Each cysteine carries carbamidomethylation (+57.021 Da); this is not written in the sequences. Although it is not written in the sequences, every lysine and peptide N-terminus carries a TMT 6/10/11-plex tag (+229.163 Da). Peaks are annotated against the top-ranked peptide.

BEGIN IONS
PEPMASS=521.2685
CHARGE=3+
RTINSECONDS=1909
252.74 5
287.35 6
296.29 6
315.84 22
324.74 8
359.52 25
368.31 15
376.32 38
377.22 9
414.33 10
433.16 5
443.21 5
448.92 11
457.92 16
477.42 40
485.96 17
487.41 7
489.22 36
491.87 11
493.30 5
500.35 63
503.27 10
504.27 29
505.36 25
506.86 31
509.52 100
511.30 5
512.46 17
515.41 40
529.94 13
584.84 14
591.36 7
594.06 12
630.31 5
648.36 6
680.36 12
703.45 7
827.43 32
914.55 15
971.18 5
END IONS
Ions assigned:
376.32  y1
504.27  y2
252.74  y2 2+
591.36  y3
296.29  y3 2+
648.36  y4
324.74  y4 2+
368.31  y5 2+
680.36  b4
827.43  b5
414.33  b5 2+
914.55  b6
457.92  b6 2+
529.94  b8 2+
594.06  b9 2+
487.41  y2-NH3
443.21  b2-NH3
448.92  b6-H2O 2+
477.42  b7-H2O 2+
584.84  b9-H2O 2+
515.41  prec-H2O 3+
377.22  y1 13C
Peptide matches:
1) DDYGFSGSQK [very strong]
Modifications: only the fixed ones; Calculated mass: 1560.7826 Da; Share of listed intensity explained: 47%; Bond coverage: 6 of 9; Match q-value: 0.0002; From protein: Serine/threonine-protein kinase WNK1 (WNK1, Q9H4A3); Protein positions: 1213-1222; Taxon: Homo sapiens; Observed mass: 1560.784 Da; Residues whose order the peaks leave open: D1-G4

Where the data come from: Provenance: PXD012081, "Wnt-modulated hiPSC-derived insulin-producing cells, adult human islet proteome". The sample is from Homo sapiens. The sample: run type: fraction series; material: hiPSC-derived pancreatic endocrine cells and adult pancreatic islets (mixed in TMT pool); extract: basic pH reversed-phase peptide fraction. The proteins underwent trypsin digestion. Fragment spectra were generated by CID and measured on Orbitrap Fusion. Low-resolution MS/MS; allow 0.5 m/z on fragment masses.